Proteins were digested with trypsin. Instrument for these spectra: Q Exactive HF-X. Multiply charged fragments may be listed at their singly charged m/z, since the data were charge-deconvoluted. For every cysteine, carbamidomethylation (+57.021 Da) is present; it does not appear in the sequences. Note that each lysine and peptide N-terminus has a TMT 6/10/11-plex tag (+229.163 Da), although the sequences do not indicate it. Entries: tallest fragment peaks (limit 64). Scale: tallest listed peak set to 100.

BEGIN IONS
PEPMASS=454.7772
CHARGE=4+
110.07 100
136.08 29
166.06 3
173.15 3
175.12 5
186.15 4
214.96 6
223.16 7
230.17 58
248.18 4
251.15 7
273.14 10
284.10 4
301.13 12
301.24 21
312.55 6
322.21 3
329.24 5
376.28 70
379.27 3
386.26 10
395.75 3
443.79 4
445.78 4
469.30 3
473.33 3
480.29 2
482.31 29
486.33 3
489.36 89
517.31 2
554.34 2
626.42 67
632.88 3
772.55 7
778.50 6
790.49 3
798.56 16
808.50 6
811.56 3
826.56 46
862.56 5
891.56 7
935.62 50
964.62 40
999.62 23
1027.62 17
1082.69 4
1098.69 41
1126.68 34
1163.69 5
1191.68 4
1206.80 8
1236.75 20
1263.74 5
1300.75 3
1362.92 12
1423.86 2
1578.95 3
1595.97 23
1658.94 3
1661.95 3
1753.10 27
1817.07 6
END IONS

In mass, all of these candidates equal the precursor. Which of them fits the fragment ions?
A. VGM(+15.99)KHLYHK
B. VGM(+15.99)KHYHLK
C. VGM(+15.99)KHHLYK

Best fit: B

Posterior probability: 0.99
Peak labels: 376.28: y1 | 489.36: y2 | 626.42: y3 | 329.24: b1 | 386.26: b2 | 445.78: b4++ | 1027.62: b5 | 1423.86: y8-CH4SO | 469.30: b3-CH4SO | 826.56: b4-CH4SO | 1126.68: b6-CH4SO | 1263.74: b7-CH4SO | 301.24: a1 | 999.62: a5 | 223.16: internal-HL-CO | 251.15: internal-HL | 273.14: internal-HY-CO | 301.13: internal-HY | 110.07: immonium H | 136.08: immonium Y | 230.17: intact tag